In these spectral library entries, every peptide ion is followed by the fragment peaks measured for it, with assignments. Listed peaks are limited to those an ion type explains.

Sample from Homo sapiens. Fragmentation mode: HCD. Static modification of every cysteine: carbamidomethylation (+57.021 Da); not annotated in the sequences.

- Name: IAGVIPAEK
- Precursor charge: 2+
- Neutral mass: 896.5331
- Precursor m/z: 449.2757
ProductMz|Relative|annotation
444.245|1000|y4
713.419|617|y7
784.456|443|y8
157.134|374|a2
185.129|234|b2
557.330|200|y5
298.140|127|internal PAE
242.150|94|b3
129.102|89|y1-18
313.224|84|a4
276.156|59|y2
258.145|58|y2-18
426.235|58|y4-18
228.134|56|internal AGV
341.219|49|b4
656.399|35|y6
147.113|35|y1
169.097|34|internal PA
539.320|31|y5-18
347.193|26|y3
Match confidence: 99%

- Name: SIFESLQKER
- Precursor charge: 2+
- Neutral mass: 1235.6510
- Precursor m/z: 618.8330
ProductMz|Relative|annotation
173.129|1000|a2
1036.544|730|y8
760.433|650|y6
120.081|639|imm(F)
518.776|436|y8^2
889.477|310|y7
201.124|302|b2
175.120|302|y1
277.120|215|internal FE
560.318|198|y4
249.124|173|internal FE-28
432.256|160|y3
673.399|156|y5
871.462|60|y7-18
380.720|59|y6^2
348.194|55|b3
364.152|53|internal FES
Match confidence: 99%

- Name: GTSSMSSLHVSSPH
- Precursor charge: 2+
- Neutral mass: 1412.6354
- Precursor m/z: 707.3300
ProductMz|Relative|annotation
253.131|1000|y2
663.329|984|y6
156.078|961|y1
427.196|858|y4
950.477|788|y9
584.779|622|y11^2
110.072|535|imm(H)
526.264|529|y5
235.120|511|y2-18
315.132|446|b4-18
863.436|424|y8
340.163|270|y3
1143.508|229|b12-18
541.261|215|y10^2
159.078|197|b2
131.083|160|a2
475.741|155|y9^2
411.199|154|internal HVSS
228.099|111|b3-18
Match confidence: 99%